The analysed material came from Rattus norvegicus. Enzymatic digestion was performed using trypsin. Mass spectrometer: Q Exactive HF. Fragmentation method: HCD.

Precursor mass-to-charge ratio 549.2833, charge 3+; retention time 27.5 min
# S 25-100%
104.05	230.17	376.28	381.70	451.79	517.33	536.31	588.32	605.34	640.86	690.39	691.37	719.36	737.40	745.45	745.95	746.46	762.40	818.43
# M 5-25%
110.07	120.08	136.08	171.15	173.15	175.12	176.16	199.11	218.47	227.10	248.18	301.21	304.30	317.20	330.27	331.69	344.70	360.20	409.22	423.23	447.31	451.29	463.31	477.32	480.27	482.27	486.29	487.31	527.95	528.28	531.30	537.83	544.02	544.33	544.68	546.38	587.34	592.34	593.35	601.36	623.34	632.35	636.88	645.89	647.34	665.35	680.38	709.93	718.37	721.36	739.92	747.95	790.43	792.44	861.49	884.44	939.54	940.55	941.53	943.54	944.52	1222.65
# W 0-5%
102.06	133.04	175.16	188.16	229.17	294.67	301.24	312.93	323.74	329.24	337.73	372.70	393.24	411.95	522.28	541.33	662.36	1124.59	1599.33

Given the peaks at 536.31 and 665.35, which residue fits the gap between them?
The residue matching the gap of 129.04 is glutamate (E), residue mass 129.04.

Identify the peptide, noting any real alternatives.
(+229.16)-SYLSGM(+15.99)PEC(+57.02)K(+229.16)
Probability correct: 0.99

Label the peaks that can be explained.
102.06: Imm-E
104.05: Imm-M
133.04: Imm-C(cam)
136.08: Imm-Y
230.17: tag ion
317.20: b1
372.70: y4-H2O 2+
376.28: y1
381.70: y4 2+
480.27: b2
536.31: y2
593.35: b3
647.34: y3-H2O
665.35: y3
680.38: b4
737.40: b5
762.40: y4
884.44: b6
Looks chimeric with: (+229.16)-ATEGMVVADK(+229.16)NC(+57.02)SK(+229.16), charge 4, m/z 550.06; its peaks: y2 463.31, b3 531.30, b4 588.32, y3 623.34, b5 719.36, b6 818.43